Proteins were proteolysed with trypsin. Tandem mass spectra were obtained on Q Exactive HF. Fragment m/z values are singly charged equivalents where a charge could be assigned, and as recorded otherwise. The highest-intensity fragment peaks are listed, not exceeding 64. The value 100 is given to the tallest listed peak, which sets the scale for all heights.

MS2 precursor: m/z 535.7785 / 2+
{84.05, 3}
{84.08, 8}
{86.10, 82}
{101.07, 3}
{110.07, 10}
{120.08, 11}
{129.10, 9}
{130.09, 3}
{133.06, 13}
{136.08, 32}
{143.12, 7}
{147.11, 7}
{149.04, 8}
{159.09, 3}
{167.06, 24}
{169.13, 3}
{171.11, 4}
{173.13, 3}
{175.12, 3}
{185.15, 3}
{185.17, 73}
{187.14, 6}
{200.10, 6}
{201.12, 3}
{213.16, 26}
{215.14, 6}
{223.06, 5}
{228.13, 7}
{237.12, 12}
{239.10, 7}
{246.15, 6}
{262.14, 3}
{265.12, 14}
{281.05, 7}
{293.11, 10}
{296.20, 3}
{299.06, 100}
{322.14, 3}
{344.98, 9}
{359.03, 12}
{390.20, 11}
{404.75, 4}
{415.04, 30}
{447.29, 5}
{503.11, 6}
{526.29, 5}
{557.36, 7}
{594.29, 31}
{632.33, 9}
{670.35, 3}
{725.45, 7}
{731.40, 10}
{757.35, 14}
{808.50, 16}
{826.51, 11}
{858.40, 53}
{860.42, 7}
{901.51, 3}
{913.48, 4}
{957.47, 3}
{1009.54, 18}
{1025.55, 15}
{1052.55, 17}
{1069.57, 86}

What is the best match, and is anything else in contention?
#1 LVTYGFGADK	99%

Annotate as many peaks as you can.
- 86.10: imm L/I
- 185.17: a2
- 858.40: y8
- 136.08: imm Y
- 594.29: y6
- 213.16: b2
- 757.35: y7
- 390.20: y4
- 120.08: imm F
- 129.10: y1-H2O
- 84.08: imm K-NH3
- 147.11: y1
- 130.09: y1-NH3
- 262.14: y2
- 322.14: internal TYG
- 957.47: y9
- 296.20: b3-H2O